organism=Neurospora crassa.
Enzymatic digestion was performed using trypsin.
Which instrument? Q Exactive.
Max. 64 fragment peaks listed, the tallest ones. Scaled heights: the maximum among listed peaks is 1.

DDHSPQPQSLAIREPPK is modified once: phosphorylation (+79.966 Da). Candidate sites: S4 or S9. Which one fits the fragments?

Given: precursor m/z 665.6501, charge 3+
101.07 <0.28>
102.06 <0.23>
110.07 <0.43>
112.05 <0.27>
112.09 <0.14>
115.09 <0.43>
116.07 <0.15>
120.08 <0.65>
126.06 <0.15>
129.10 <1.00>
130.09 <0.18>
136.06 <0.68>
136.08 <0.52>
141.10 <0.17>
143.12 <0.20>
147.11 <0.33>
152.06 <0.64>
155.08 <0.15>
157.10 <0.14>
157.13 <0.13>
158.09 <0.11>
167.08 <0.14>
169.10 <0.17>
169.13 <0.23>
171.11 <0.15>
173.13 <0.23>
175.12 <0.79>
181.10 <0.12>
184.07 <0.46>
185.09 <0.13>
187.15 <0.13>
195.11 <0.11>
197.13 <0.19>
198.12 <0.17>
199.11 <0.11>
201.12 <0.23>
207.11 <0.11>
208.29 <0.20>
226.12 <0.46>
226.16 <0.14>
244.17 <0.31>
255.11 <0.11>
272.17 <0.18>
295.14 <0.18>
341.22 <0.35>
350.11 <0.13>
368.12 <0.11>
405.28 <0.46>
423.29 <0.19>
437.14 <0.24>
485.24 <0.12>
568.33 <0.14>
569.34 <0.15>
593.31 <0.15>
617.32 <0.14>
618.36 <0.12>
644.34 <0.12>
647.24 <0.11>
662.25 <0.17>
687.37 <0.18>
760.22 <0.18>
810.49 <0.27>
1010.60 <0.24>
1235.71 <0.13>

site: S4 | peptide: DDHS(ph)PQPQSLAIREPPK. Placement on S4 fits y11++ at 618.36, y9+ at 1010.60 and y11+ at 1235.71; placement on S9 does not.

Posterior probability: 0.99
Ion assignments:
* 147.11 = y1+ +K
* 244.17 = y2+ +P
* 341.22 = y3+ +P
* 171.11 = y3++
* 810.49 = y7+
* 1010.60 = y9+ +SL
* 1235.71 = y11+ +PQ
* 618.36 = y11++
* 368.12 = b3+ +DDH
* 129.10 = y1-H2O+
* 130.09 = y1-NH3+
* 226.16 = y2-H2O+
* 350.11 = b3-H2O+
* 437.14 = b4-H3PO4+
* 662.25 = b6-H3PO4+
* 101.07 = Imm-Q
* 102.06 = Imm-E
* 110.07 = Imm-H
* 112.09 = Imm-R-NH3